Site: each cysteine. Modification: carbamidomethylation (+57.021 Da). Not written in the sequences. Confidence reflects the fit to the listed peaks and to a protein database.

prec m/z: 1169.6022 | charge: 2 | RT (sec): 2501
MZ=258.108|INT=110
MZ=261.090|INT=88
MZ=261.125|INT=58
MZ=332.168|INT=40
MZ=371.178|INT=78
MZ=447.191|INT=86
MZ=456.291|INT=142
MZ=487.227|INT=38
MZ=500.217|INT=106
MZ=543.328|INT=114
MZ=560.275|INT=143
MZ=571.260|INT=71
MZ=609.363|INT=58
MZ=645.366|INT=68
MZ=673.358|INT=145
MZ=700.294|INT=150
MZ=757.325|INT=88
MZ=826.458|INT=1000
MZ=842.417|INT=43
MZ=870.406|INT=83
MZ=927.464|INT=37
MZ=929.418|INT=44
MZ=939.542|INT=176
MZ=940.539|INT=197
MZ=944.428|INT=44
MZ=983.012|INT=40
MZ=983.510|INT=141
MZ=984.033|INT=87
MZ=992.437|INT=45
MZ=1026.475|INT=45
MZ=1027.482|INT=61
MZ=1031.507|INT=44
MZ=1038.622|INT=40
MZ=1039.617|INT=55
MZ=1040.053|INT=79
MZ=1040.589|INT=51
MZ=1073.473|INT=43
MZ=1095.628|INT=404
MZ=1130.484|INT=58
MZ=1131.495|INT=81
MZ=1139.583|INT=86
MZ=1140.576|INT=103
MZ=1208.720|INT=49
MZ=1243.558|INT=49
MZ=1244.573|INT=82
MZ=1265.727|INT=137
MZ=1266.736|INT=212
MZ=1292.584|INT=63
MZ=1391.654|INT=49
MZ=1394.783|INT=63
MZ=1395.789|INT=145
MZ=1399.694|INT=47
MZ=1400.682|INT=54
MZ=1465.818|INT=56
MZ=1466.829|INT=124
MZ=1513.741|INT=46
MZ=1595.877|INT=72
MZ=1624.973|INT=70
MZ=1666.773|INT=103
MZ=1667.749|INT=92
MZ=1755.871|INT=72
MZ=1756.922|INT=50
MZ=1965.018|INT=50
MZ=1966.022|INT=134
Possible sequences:
- EMLPLCEAEGIGVIPWSPLAR (near certain)
Formula: C105H168N26O30S2
Calculated mass: 2337.1861 Da
Precursor mass error: +1.6 ppm
Explained intensity: 54%
Cleavages seen: 12 of 20
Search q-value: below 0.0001
From protein: Oxidoreductase, aldo/keto reductase family (MXAN_4003, Q1D590)
Taxon: Myxococcus xanthus
Observed mass: 2337.190 Da
Order not fixed by the main ion series: E1-M2, P4-E7, P15-W16, P18-R21
Peak assignments:
int. AEG	258.108
b(2)	261.090
int. PLC	371.178
y(4)	456.291
int. PLCE	500.217
y(5)	543.328
int. PLCEAE	700.294
y(7)	826.458
y(8)	939.542
y(8)+i	940.539
b(8)	944.428
y(18)²⁺	983.012
y(9)	1038.622
b(9)	1073.473
y(10)	1095.628
b(10)	1130.484
b(10)+i	1131.495
y(11)	1208.720
b(11)	1243.558
y(12)	1265.727
y(12)+i	1266.736
y(13)	1394.783
y(14)	1465.818
y(18)	1965.018

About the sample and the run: Sample from Myxococcus xanthus DK 1622. Recorded for this sample: strain: DK1622 background; material: cells. For digestion, trypsin was used. MS/MS on Orbitrap Exploris 480, fragmentation by HCD.